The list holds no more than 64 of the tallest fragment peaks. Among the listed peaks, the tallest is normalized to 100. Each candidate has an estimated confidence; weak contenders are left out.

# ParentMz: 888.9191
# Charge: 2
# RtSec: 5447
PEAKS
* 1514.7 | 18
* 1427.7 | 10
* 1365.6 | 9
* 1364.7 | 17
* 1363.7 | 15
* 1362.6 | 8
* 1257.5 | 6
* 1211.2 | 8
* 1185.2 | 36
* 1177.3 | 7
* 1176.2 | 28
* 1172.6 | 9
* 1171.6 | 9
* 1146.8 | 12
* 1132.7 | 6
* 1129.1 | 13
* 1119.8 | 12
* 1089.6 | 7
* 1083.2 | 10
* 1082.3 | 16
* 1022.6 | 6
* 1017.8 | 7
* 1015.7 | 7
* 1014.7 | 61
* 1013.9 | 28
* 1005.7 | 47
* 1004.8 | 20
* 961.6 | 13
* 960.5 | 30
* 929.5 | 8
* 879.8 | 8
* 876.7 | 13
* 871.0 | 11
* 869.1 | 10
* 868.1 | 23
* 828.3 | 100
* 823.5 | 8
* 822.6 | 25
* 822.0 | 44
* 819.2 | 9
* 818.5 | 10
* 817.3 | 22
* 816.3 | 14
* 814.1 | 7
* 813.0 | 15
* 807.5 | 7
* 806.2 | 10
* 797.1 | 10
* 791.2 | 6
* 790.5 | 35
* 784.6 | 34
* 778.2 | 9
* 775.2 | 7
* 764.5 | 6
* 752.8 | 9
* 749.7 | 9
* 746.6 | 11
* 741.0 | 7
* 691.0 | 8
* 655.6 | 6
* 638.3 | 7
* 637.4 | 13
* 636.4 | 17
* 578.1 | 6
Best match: LVDTGDSEPQSQGLSPF 0.90
PTMs: none | Chemical formula: C76H117N19O30 | Error: +1.3 ppm | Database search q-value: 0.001 | Protein match: Dipeptidase 1 (DPEP1, P16444)
Explained peaks: 817.3 = b8, 818.5 = b8 13C, 879.8 = precursor-H2O++, 960.5 = y9, 961.6 = y9 13C, 1089.6 = y10, 1257.5 = b12, 1427.7 = b14, 1514.7 = b15

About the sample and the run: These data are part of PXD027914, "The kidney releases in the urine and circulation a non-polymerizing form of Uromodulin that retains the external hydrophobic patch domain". The specimen is from Homo sapiens. The sample: method: Orbitrap Fusion Lumos, chymotrypsin digest, CID. Digestion enzyme: chymotrypsin. Acquired with CID fragmentation. The fragment scans are low resolution (about ±0.5 m/z).